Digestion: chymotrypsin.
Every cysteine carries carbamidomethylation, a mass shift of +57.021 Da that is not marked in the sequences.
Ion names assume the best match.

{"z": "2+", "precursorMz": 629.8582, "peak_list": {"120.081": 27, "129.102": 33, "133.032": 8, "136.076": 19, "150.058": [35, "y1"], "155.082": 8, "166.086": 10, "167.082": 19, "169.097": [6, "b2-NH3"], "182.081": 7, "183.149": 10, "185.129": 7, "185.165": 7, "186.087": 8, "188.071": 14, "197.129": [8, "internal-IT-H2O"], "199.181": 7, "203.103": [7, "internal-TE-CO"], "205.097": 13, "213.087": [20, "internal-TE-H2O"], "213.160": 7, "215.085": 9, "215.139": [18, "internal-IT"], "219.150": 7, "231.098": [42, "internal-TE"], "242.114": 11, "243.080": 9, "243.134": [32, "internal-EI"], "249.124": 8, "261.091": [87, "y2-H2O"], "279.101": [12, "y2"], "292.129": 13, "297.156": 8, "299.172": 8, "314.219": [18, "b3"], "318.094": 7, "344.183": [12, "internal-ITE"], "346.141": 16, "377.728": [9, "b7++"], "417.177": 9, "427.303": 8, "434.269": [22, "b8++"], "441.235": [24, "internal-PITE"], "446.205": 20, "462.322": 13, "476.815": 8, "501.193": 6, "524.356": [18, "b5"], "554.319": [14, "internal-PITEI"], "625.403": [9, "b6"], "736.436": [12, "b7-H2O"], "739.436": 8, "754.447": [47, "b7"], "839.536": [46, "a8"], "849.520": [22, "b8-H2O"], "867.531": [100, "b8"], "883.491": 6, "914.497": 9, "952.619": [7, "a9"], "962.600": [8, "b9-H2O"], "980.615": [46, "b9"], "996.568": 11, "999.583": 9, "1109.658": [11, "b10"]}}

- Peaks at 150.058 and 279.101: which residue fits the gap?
  Spacing 129.043 -> glutamate (E), residue mass 129.043.

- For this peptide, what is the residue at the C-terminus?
  Methionine [M].

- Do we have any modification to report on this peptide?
  No modification to report.

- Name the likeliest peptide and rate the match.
  KGKPITEIIEM
Reliability: confident